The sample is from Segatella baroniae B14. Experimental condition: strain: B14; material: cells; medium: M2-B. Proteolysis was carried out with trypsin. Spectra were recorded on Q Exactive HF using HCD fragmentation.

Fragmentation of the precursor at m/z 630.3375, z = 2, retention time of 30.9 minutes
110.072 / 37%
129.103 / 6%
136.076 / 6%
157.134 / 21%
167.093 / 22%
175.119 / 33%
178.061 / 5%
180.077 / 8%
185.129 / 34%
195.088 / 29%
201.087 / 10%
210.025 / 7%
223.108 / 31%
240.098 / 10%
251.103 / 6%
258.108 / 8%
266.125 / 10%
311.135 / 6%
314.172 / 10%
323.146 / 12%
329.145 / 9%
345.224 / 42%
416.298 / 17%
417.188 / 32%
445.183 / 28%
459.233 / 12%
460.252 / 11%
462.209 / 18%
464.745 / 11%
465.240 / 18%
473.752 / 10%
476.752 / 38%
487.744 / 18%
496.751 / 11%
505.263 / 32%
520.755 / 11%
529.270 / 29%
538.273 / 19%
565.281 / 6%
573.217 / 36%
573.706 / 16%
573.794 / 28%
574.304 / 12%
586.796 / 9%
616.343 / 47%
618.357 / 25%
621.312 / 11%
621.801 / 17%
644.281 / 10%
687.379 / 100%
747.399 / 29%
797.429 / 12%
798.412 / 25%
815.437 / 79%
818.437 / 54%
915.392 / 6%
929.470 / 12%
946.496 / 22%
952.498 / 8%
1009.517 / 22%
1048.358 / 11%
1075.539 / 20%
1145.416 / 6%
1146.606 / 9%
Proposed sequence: IAEQAESDKLR
Match probability: 90%
Other possibilities: none found
PTMs: none; Monoisotopic mass: 1258.6517 Da; Cleavages seen: 8 of 10; Protein: Pyruvate kinase (pyk, D8DYP8); Position in protein: 324-334; Protein's organism: Segatella baroniae; Measured neutral mass: 1258.660 Da; Order not fixed by the main ion series: S7-D8, K9-L10
Annotation: 818.44 -> y7 | 185.13 -> b2 | 175.12 -> y1 | 747.40 -> y6 | 529.27 -> y9-H2O++ | 573.79 -> y10++ | 618.36 -> y5 | 946.50 -> y8 | 157.13 -> a2 | 1075.54 -> y9 | 538.27 -> y9++ | 465.24 -> y8-NH3++ | 416.30 -> y3 | 929.47 -> y8-NH3 | 464.75 -> y8-H2O++ | 314.17 -> b3 | 473.75 -> y8++ | 329.15 -> int(AEQ) | 565.28 -> y10-NH3++ | 311.14 -> int(AEQ-H2O)
Likely co-fragmented peptide: SYGHQAGVDAVR [z=2] - 251.10 -> b2 | 345.22 -> y3 | 445.18 -> b4 | 460.25 -> y4 | 616.34 -> y6 | 644.28 -> b6 | 687.38 -> y7 | 815.44 -> y8 | 915.39 -> b9 | 952.50 -> y9 | 1009.52 -> y10